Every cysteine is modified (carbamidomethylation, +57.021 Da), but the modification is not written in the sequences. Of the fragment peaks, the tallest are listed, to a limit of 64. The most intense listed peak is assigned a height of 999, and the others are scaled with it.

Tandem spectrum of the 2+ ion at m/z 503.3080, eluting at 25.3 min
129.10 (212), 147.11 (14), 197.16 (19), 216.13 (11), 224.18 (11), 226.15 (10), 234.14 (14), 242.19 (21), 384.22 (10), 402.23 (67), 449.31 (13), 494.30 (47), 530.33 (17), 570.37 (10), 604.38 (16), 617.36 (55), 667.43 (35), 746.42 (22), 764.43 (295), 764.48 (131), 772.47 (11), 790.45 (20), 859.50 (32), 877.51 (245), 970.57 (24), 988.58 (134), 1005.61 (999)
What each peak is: 147.11 is y1 +K | 234.14 is y2 +S | 402.23 is y4 +PA | 530.33 is y5 +K | 617.36 is y6 +S | 764.43 is y7 +F | 877.51 is y8 +L | 242.19 is b2 +KL | 604.38 is b5 +FSK | 772.47 is b7 +PA | 859.50 is b8 +S | 129.10 is y1-H2O | 216.13 is y2-H2O | 384.22 is y4-H2O | 746.42 is y7-H2O | 224.18 is b2-H2O | 494.30 is parent-H2O^2 | 1005.61 is parent
ID: KLFSKPASK
Assignment confidence: near certain
Alternative assignments: none
Molecular formula: C47H80N12O12
Theoretical neutral mass: 1004.6019 Da
Mass error: -0.4 ppm
Explained intensity: 84%
Bond coverage: 7 of 8
Protein match: Lysine-specific demethylase 3A (KDM3A, Q9Y4C1)
Residues: 759-767
Organism: Homo sapiens
Residues whose order the peaks leave open: P6-A7

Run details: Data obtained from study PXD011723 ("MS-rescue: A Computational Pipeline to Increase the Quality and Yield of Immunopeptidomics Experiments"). Sample species: Homo sapiens. Enzyme field: none; sample not digested. The experiment used Orbitrap Fusion Lumos as its mass spectrometer.